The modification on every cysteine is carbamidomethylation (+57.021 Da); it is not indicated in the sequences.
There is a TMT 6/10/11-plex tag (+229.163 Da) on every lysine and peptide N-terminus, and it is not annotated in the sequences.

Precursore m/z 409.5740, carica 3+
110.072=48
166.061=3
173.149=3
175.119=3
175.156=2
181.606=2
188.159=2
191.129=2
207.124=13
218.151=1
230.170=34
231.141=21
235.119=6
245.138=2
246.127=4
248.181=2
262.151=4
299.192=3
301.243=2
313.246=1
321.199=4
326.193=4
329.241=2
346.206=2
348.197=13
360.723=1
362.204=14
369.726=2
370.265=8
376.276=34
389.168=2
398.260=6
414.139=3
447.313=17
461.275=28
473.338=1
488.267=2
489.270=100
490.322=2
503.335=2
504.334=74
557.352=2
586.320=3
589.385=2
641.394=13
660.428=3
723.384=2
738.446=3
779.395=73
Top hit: CVPHGAK, probability 0.98
Elemental formula: C48[13C]8H93N13[15N]2O13S | Theoretical neutral mass: 1225.7007 Da | Mass error: -0.4 ppm | Share of listed intensity explained: 68% | Backbone bonds with an ion: 5 of 6 | Protein: Tyrosine-protein kinase ABL1 (ABL1, P00519) | Stretches of unproven order: C1-V2
Peak annotations: 110.072 -> imm. H, 207.124 -> int. PH-CO, 230.170 -> tag ion, 235.119 -> int. PH, 321.199 -> y4(2+), 362.204 -> a1, 369.726 -> y5(2+), 376.276 -> y1, 447.313 -> y2, 461.275 -> a2, 489.270 -> b2, 504.334 -> y3, 586.320 -> b3, 641.394 -> y4, 723.384 -> b4, 738.446 -> y5

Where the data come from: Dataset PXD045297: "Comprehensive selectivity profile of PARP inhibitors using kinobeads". Sample origin: Homo sapiens. Kinobeads competition pull-down with PARP inhibitors (olaparib, talazoparib, niraparib) in a lysate mix of human cell lines and placenta, in a 9-point dose-response with TMT quantification. The aim is to find kinase off-targets of each inhibitor. Experimental condition: material: lysate mix of HEK293, K-562, HepG2 cells and placenta; method: kinobeads pull-down, TMT labelled. Digestion: trypsin.